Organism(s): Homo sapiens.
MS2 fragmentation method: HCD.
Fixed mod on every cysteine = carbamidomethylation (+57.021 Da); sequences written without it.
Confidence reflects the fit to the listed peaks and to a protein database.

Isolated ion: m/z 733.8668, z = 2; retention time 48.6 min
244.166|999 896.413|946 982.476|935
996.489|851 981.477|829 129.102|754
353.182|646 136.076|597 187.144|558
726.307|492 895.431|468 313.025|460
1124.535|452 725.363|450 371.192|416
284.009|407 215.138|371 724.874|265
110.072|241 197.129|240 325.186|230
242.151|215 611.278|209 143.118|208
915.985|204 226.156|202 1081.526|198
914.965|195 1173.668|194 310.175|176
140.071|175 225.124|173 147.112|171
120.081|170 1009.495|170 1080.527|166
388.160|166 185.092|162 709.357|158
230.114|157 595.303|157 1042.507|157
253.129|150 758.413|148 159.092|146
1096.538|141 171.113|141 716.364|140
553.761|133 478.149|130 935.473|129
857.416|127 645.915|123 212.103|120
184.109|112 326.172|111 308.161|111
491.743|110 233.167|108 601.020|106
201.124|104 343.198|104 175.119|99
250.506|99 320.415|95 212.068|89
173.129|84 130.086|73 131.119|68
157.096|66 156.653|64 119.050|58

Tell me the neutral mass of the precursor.
With 1.00728 as the proton mass, (m/z − 1.00728) × 2 = 1465.719 Da.

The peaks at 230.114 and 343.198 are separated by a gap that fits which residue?
Subtraction gives 113.084, which matches the residue mass of leucine or isoleucine (L/I) (113.084).

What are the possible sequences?
QTLQTWNTSYPK
Certainty: near certain

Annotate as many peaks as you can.
244.166 [y2]; 996.489 [y8]; 129.102 [y1-H2O]; 136.076 [immonium Y]; 895.431 [y7]; 1124.535 [y9]; 725.363 [prec-NH3++]; 724.874 [prec-H2O++]; 325.186 [b3-H2O]; 226.156 [y2-H2O]; 147.112 [y1]; 709.357 [y6]; 230.114 [b2]; 595.303 [y5]; 1042.507 [b9-H2O]; 159.092 [immonium W]; 553.761 [y9-H2O++]; 212.103 [b2-H2O]; 326.172 [b3-NH3]; 343.198 [b3]; 130.086 [y1-NH3]

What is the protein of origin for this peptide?
Noelin (OLFM1, Q99784), residues 388 to 399.